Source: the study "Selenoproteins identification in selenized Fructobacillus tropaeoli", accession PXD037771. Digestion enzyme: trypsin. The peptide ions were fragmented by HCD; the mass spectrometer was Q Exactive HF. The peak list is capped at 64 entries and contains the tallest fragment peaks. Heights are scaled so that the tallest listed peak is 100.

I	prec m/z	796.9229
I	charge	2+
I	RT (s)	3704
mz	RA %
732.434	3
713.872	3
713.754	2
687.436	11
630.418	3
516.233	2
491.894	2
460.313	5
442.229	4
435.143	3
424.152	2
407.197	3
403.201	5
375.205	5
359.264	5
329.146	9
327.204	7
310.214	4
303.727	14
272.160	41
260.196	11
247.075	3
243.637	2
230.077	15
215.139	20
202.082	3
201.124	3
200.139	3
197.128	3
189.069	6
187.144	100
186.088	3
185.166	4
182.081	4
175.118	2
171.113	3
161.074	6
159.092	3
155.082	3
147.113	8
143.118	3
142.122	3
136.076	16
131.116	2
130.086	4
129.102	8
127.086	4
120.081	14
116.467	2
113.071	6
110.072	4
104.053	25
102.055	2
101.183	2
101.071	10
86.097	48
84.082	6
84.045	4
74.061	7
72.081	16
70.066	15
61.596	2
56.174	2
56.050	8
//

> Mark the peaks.
147.113: y_1 +K | 260.196: y_2 +L | 359.264: y_3 +V | 460.313: y_4 +T | 630.418: y_6 +GL | 687.436: y_7 +G | 215.139: b_2 +TI | 272.160: b_3 +G | 403.201: b_4 +M | 129.102: y_1-H2O | 130.086: y_1-NH3 | 197.128: b_2-H2O | 516.233: b_5-H2O | 74.061: a_1 | 187.144: a_2 | 375.205: a_4 | 143.118: internal-IG-CO | 161.074: internal-GM-CO | 171.113: internal-IG | 189.069: internal-GM | 201.124: internal-TV | 247.075: internal-MD | 72.081: Imm-V | 84.082: Imm-K-NH3 | 86.097: Imm-L/I | 104.053: Imm-M

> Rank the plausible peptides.
TIGMMDSGIGGLTVLK
Certainty: 99%

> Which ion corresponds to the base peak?
The m/z 187.144 peak is a_2, meaning the first 2 residues (TI), charge 1+, minus CO.

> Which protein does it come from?
Glutamate racemase (murI, A0A3F3GZ76), residues 7 to 22.

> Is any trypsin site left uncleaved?
There are none.

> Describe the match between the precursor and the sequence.
That is an error of -0.1 ppm, since the calculated m/z is 796.9230.